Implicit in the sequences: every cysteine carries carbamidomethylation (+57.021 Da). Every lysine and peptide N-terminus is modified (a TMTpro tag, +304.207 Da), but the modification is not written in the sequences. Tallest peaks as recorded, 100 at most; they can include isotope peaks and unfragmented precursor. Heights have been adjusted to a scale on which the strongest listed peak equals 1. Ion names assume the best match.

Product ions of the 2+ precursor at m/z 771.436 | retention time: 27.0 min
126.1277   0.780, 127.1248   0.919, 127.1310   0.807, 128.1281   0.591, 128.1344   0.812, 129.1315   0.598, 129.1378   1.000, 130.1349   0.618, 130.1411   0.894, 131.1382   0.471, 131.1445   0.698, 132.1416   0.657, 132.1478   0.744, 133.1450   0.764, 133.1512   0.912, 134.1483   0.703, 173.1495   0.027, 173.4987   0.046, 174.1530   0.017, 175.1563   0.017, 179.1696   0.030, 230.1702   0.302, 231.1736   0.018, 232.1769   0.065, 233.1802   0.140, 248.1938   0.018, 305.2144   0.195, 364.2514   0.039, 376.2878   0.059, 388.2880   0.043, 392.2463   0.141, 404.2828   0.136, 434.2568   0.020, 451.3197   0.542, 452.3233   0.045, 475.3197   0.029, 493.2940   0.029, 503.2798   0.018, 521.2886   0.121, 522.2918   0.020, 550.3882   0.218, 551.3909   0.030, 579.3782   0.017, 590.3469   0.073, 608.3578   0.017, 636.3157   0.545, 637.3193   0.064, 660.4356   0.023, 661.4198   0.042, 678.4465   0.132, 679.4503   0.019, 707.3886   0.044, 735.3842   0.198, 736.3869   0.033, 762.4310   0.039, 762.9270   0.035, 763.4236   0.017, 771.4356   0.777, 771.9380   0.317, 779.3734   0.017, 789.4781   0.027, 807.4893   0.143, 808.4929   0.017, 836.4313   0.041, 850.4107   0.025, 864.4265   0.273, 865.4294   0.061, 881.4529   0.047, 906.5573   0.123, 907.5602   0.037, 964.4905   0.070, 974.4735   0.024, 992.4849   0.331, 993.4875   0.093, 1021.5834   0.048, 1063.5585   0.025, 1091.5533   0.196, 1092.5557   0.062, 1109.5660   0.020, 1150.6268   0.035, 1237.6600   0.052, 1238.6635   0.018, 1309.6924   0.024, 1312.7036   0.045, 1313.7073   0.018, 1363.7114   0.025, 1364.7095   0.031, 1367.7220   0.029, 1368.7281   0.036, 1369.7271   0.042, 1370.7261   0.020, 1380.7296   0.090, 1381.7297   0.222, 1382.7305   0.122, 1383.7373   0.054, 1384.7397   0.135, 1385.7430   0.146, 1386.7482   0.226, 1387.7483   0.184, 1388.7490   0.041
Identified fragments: y1 +K 451.3197, y2 +V 550.3882, y3 +Q 678.4465, y4 +E 807.4893, y5 +V 906.5573, y6 +D 1021.5834, y7 +E 1150.6268, b1 +S 392.2463, b2 +E 521.2886, b3 +D 636.3157, b4 +V 735.3842, b5 +E 864.4265, b6 +Q 992.4849, b7 +V 1091.5533, y3-H2O 660.4356, y3-NH3 661.4198, y4-H2O 789.4781, b2-H2O 503.2798, b6-H2O 974.4735, a1 364.2514, a2 493.2940, a4 707.3886, a5 836.4313, a6 964.4905, a7 1063.5585, precursor-H2O++ 762.4310, precursor++ 771.4356, tag ion 305.2144, tag reporter 126.1277, tag reporter 127.1248, tag reporter 127.1310, tag reporter 128.1281, tag reporter 128.1344, tag reporter 129.1315, tag reporter 129.1378, tag reporter 130.1349, tag reporter 130.1411, tag reporter 131.1382, tag reporter 131.1445, tag reporter 132.1416, tag reporter 132.1478, tag reporter 133.1450, tag reporter 133.1512, tag reporter 134.1483, y1 M+1 452.3233, b2 M+1 522.2918, y2 M+1 551.3909, b3 M+1 637.3193, y3 M+1 679.4503, b4 M+1 736.3869, precursor-H2O++ M+1 762.9270, precursor-H2O++ M+2 763.4236, precursor++ M+1 771.9380, y4 M+1 808.4929, b5 M+1 865.4294, y5 M+1 907.5602, b6 M+1 993.4875, b7 M+1 1092.5557
Candidate: SEDVEQVK
Confidence in the match: confident
Theoretical neutral mass: 1540.8594 Da
Explained intensity: 86%
Protein: Syntaxin-1B (Stx1b, P61265)
Organism: Rattus norvegicus

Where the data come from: The sample analysed here came from Rattus norvegicus. The sample: material: whole brain. The digesting enzyme was trypsin. Instrument: Orbitrap Fusion (fragmentation by HCD).